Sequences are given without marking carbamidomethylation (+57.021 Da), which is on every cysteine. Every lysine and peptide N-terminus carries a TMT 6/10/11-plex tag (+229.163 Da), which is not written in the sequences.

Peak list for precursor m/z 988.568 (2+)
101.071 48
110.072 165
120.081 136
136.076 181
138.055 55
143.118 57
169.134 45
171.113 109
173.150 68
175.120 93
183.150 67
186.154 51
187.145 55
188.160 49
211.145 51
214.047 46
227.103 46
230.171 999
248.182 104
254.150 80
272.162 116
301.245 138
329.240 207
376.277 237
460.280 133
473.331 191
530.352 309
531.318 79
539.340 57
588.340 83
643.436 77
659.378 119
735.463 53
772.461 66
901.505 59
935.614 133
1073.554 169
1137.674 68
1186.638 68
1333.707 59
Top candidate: VMAGALEGDLFIGPK 0.50; VMAGALEGDIFIGPK 0.50
The sequence fits with Ile and with Leu.
Measured neutral mass: 1975.121 Da
Assigned peaks under the best match:
* 120.081 = F immonium
* 143.118 = int. IG-CO
* 171.113 = int. IG
* 230.171 = whole tag
* 301.245 = a1
* 329.240 = b1
* 376.277 = y1
* 460.280 = b2
* 473.331 = y2
* 530.352 = y3
* 531.318 = b3
* 588.340 = b4
* 643.436 = y4
* 659.378 = b5
* 772.461 = b6
* 901.505 = b7
* 1073.554 = b9
* 1186.638 = b10
* 1333.707 = b11

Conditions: The sample under study is from Homo sapiens. Experimental condition: strain: iPSC line with NKX2-1 GFP and SFTPC tdTomato reporters; material: iPSC-derived alveolar epithelial type 2 cells; genotype: doxycycline-inducible KRAS G12D in AAVS1; extract: whole proteome; tmt mix: doxycycline vs vehicle. Proteolytic enzyme: trypsin. Instrument of acquisition: Q Exactive HF-X. Multiply charged fragments may be listed at their singly charged m/z, since the data were charge-deconvoluted.